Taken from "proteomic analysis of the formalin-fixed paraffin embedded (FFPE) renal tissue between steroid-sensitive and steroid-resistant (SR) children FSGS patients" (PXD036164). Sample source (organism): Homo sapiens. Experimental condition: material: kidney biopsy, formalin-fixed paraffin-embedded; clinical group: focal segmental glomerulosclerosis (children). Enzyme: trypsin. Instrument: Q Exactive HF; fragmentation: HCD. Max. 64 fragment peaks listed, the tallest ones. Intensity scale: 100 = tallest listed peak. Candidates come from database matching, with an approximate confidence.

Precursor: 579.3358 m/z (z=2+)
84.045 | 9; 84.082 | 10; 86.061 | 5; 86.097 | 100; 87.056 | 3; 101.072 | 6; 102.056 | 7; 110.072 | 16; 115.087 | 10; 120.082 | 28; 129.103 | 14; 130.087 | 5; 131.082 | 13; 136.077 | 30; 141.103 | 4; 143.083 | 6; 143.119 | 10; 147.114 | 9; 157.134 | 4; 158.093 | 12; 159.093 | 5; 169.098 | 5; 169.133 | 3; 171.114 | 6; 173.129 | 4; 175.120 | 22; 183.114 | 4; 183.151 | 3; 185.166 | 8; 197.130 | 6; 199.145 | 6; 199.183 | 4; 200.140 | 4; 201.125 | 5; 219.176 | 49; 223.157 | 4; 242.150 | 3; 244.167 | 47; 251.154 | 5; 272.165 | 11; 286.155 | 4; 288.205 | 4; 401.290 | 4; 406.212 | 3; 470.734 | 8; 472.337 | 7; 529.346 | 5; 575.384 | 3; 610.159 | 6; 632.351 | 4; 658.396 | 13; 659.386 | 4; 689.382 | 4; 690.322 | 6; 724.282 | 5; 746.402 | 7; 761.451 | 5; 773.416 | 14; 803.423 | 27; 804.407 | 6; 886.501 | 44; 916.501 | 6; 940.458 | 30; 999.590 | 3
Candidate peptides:
1. [Carbamidomethyl]-TILDELIQR (0.75)
Neutral mass: 1156.657 Da
Fragment ions:
y1 +R 175.120
y4 +LIQ 529.346
y5 +E 658.396
y6 +D 773.416
y7 +L 886.501
y8 +I 999.590
b2 +[Carbamidomethyl]-TI 272.165
y1-17 158.093
y2-17 286.155
a1 131.082
a2 244.167
immonium E-18 84.045
immonium L/I 86.097
immonium Q 101.072
immonium E 102.056